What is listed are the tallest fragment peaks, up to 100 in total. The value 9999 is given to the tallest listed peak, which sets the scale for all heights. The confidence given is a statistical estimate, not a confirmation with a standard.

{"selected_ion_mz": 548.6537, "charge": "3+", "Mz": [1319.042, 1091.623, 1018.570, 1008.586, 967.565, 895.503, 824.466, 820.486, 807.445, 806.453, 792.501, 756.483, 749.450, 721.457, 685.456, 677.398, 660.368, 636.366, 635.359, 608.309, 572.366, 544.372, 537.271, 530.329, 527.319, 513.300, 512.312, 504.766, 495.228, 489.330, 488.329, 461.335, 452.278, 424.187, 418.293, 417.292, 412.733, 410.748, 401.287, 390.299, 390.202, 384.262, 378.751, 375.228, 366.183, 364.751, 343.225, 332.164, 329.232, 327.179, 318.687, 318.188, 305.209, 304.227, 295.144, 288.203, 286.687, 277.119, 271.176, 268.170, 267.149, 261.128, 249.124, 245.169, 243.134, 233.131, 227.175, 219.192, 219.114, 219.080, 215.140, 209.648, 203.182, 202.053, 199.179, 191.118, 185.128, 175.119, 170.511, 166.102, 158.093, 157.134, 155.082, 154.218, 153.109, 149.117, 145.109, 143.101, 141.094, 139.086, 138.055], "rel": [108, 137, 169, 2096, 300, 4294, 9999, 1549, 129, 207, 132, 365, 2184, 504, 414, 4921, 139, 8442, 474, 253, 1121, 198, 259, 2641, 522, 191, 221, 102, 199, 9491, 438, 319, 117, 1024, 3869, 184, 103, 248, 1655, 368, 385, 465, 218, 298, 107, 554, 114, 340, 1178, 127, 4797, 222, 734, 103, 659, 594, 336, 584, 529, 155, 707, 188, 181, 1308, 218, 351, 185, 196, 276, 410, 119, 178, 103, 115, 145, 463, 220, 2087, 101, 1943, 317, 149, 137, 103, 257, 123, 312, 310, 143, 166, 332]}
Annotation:
- 175.119: y1
- 288.203: y2
- 401.287: y3
- 530.329: y4
- 677.398: y5
- 824.466: y6
- 412.733: y6++
- 895.503: y7
- 1008.586: y8
- 418.293: b1
- 489.330: b2
- 636.366: b3
- 749.450: b4
- 820.486: b5
- 967.565: b6
- 158.093: y1-NH3
- 271.176: y2-NH3
- 384.262: y3-NH3
- 513.300: y4-NH3
- 660.368: y5-NH3
- 806.453: y6-H2O
- 807.445: y6-NH3
- 1091.623: y9-CH4SO
- 572.366: b3-CH4SO
- 685.456: b4-CH4SO
- 390.299: a1
- 461.335: a2
- 721.457: a4
- 527.319: parent-CH4SO+++
- 157.134: internal-LA-CO
- 185.128: internal-LA
- 191.118: internal-AF-CO
- 199.179: internal-LL-CO
- 215.140: internal-EL-CO
- 219.080: internal-AM(ox)
- 219.114: internal-AF
- 227.175: internal-LL
- 233.131: internal-M(ox)L-CO
- 243.134: internal-EL
- 249.124: internal-FE-CO
- 261.128: internal-M(ox)L
- 267.149: internal-FF-CO
- 277.119: internal-FE
- 295.144: internal-FF
- 332.164: internal-AM(ox)L
- 366.183: internal-AFF
- 390.202: internal-FEL
- 424.187: internal-FFE
- 537.271: internal-FFEL
Proposed peptide: (itraq8)-LAM(ox)LAFFELLR (99%)
Molecular formula: C71[13C]7H126N17[15N]O18S
Precursor error: -1.9 ppm
Explained intensity: 79%
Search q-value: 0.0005
Organism: Phaeodactylum tricornutum
Measured neutral mass: 1642.939 Da

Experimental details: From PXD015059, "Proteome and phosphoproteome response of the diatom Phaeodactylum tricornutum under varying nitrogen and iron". Sample source (organism): Phaeodactylum tricornutum. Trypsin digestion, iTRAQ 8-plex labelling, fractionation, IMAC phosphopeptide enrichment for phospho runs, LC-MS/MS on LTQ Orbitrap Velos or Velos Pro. Sample details: material: cells. The protease used was trypsin. Acquisition instrument: LTQ Orbitrap Velos.